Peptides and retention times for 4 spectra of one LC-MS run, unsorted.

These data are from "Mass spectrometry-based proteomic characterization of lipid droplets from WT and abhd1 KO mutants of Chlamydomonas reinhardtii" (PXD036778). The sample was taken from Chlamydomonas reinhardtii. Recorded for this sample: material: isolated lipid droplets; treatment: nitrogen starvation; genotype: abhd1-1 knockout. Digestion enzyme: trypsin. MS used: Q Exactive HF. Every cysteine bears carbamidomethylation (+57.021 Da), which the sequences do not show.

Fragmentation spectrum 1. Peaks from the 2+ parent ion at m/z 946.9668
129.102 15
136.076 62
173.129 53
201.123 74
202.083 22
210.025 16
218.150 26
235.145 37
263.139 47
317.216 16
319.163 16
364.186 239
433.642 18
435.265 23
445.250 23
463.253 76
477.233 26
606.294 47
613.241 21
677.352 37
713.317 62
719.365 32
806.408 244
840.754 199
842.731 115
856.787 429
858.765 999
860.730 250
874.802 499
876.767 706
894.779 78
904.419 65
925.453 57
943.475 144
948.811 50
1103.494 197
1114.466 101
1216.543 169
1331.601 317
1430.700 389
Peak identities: 129.102 is y1-H2O; 136.076 is immonium Y; 173.129 is a2; 201.123 is b2; 218.150 is y2; 317.216 is y3; 364.186 is b3; 445.250 is b4-H2O; 463.253 is b4; 477.233 is internal-YVVD; 606.294 is y5; 677.352 is b6; 719.365 is y6; 806.408 is y7; 925.453 is y8-H2O; 943.475 is y8; 1103.494 is y9; 1331.601 is y11; 1430.700 is y12
Match: SIYVVDLCHSLCEVAK (secure)
RT (min): 113.3

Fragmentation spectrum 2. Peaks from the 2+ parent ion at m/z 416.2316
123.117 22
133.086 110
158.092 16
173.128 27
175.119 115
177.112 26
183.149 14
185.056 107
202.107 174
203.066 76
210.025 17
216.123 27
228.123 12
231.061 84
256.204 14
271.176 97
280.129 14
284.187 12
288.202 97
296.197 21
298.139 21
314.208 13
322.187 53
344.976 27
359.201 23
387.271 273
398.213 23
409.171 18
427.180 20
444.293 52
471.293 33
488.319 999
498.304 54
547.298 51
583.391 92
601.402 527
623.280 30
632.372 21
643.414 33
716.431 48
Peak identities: 158.092 is y1-NH3; 175.119 is y1; 203.066 is a2; 231.061 is b2; 271.176 is y2-NH3; 288.202 is y2; 296.197 is internal-LTV-H2O; 314.208 is internal-LTV; 387.271 is y3; 427.180 is b4-H2O; 471.293 is y4-NH3; 488.319 is y4; 583.391 is y5-H2O; 601.402 is y5; 716.431 is y6
Match: DDLTVLR (secure)
RT (min): 51.8

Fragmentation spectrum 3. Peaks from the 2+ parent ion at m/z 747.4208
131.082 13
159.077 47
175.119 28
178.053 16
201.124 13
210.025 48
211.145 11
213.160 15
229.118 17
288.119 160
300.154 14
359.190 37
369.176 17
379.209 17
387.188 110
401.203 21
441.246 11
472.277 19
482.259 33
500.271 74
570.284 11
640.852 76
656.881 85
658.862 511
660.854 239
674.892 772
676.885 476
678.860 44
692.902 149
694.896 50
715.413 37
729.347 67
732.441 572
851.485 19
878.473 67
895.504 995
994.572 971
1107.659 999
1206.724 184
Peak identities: 131.082 is a2; 159.077 is b2; 175.119 is y1; 201.124 is internal-TV; 211.145 is internal-PI; 213.160 is internal-VL; 229.118 is internal-EV; 288.119 is b3; 300.154 is internal-AEV; 359.190 is a4; 369.176 is b4-H2O; 387.188 is b4; 472.277 is a5; 482.259 is b5-H2O; 500.271 is b5; 694.896 is y12-H2O 2+; 715.413 is y6-NH3; 732.441 is y6; 878.473 is y7-NH3; 895.504 is y7; 994.572 is y8; 1107.659 is y9; 1206.724 is y10
Match: SAEVLVYPIFTVR (secure)
RT (min): 127.8

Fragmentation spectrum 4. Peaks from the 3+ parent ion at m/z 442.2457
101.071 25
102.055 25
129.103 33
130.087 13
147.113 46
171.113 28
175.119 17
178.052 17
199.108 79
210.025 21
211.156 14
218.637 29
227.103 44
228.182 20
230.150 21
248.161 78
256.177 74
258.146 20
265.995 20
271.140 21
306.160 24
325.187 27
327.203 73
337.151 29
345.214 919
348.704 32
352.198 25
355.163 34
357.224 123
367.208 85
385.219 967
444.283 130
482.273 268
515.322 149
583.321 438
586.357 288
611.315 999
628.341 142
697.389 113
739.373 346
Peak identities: 101.071 is immonium Q; 102.055 is immonium E; 129.103 is y1-H2O; 130.087 is y1-NH3; 147.113 is y1; 171.113 is internal-AV; 199.108 is internal-PT; 227.103 is internal-EP; 228.182 is a2; 230.150 is y2-H2O; 248.161 is y2; 256.177 is b2; 271.140 is internal-QAA; 306.160 is b5 2+; 327.203 is y3-H2O; 337.151 is internal-PEQ-H2O; 345.214 is y3; 348.704 is y7-H2O 2+; 355.163 is internal-PEQ; 357.224 is a3; 367.208 is b3-H2O; 385.219 is b3; 444.283 is y4; 482.273 is b4; 515.322 is y5; 583.321 is a5; 586.357 is y6; 611.315 is b5; 697.389 is y7-NH3; 739.373 is b6
Match: RVEPEQAAVPTK (secure)
RT (min): 24.6